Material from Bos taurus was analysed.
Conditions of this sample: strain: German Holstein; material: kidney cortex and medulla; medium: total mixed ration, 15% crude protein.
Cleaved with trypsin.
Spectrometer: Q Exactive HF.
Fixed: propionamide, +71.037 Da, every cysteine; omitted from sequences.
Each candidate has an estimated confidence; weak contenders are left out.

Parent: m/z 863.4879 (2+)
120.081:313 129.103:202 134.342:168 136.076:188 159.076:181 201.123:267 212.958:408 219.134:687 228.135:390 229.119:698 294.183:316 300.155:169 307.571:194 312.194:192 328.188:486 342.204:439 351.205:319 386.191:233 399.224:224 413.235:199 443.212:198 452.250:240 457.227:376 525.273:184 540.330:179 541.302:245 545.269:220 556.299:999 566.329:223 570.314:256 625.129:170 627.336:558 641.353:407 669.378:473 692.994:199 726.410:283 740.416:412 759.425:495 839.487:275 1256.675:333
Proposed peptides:
  VEIE(+14.02)AIAVQGPLTTASL | probable
Mods: methylation on E4; Calculated monoisotopic mass: 1724.9560 Da; Mass error: +3.0 ppm; Backbone bonds with an ion: 8 of 16; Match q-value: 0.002; Protein: 2-iminobutanoate/2-iminopropanoate deaminase (RIDA, Q3T114); Location: 121-137; Protein's organism: Bos taurus; Measured neutral mass: 1724.961 Da
What each peak is: 201.123 a2, 219.134 y2, 229.119 b2, 294.183 int PLT-H2O, 312.194 int PLT, 328.188 int IE(+14.02)A, 342.204 b3, 386.191 int EIE(+14.02), 399.224 int E(+14.02)AIA, 457.227 int EIE(+14.02)A, 556.299 b5, 669.378 b6, 740.416 b7, 759.425 y8, 839.487 b8